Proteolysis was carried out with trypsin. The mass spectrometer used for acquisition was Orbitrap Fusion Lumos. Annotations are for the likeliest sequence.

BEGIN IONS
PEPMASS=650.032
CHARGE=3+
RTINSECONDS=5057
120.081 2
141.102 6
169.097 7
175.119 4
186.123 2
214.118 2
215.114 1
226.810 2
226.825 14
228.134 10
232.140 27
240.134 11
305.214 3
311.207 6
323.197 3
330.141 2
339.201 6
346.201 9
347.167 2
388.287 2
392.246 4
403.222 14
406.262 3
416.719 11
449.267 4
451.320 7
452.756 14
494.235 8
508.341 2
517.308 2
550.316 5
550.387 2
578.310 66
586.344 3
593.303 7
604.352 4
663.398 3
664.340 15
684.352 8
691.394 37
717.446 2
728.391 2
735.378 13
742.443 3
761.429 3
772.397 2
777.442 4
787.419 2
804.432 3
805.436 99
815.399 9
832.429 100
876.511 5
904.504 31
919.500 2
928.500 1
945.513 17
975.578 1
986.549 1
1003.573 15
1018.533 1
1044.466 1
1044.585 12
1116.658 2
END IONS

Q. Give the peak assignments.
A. 175.119 y1 | 232.140 y2 | 347.167 y3 | 494.235 y4 | 593.303 y5 | 664.340 y6 | 735.378 y7 | 832.429 y8 | 416.719 y8++ | 945.513 y9 | 1044.585 y10 | 392.246 b1 | 449.267 b2 | 578.310 b3 | 691.394 b4 | 805.436 b5 | 904.504 b6 | 1003.573 b7 | 1116.658 b8 | 215.114 y2-NH3 | 330.141 y3-NH3 | 815.399 y8-NH3 | 787.419 b5-H2O | 986.549 b7-NH3 | 550.316 a3 | 663.398 a4 | 777.442 a5 | 876.511 a6 | 975.578 a7 | 141.102 int. PA-CO | 169.097 int. PA | 186.123 int. NV-CO | 214.118 int. NV | 228.134 int. IN | 240.134 int. PAA | 339.201 int. PAAV | 120.081 F immonium | 305.214 cleaved tag

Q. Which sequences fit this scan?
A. (tmtpro)-SGEINVVIPAAVFDGR
Assignment confidence: 99%
Other contenders: -
Likely also present: (tmtpro)-TPTISDEVK(tmtpro)QEMLAVATR (4+, m/z 650.12): 517.308 y5 | 717.446 b4 | 761.429 y7 | 919.500 b6 | 1018.533 y9